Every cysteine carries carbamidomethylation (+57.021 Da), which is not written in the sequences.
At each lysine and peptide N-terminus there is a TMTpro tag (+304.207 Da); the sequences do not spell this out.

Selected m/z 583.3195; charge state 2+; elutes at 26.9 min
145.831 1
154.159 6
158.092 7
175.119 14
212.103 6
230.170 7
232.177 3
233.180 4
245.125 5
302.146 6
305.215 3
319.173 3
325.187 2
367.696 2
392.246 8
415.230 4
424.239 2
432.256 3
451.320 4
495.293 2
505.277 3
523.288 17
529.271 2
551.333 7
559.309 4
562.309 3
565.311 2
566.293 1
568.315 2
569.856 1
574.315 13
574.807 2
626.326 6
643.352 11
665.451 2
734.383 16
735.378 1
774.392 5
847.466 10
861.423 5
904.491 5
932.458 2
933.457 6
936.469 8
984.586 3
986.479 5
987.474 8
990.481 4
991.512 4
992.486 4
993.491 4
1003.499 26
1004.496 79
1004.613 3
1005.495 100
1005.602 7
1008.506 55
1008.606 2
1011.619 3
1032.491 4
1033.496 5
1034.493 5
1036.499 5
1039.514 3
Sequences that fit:
  SMPNLGSR (firm, 99%)
Modified residues: only the fixed ones; Chemical formula: C42[13C]7H85N13[15N]2O15S; Calculated monoisotopic mass: 1164.6246 Da; Protein: Adhesion G protein-coupled receptor L3 (Adgrl3, Q80TS3); Location: 1485-1492; Species: Mus musculus
Annotation: {"b2+": 523.288, "b4+": 734.383, "y1+": 175.119, "prec-H2O++": 574.315, "y6+": 643.352, "b5+": 847.466, "b1+": 392.246, "y1-NH3+": 158.092, "y6-NH3+": 626.326, "y3-NH3+": 302.146, "y7+": 774.392, "b6+": 904.491, "y2-NH3+": 245.125, "y4-NH3+": 415.230, "b7+": 991.512, "whole tag": 305.215, "y4+": 432.256, "y3+": 319.173, "b2-H2O+": 505.277, "y5-NH3+": 529.271, "internal PNL": 325.187, "prec-NH3++": 574.807, "a2+": 495.293}

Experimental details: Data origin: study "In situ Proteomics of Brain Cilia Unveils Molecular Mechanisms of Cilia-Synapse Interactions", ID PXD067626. Source species: Mus musculus. Recorded for this sample: extract: streptavidin-enriched biotinylated proteins; fraction: fraction 8. Proteolysis: trypsin. The fragmentation method was HCD.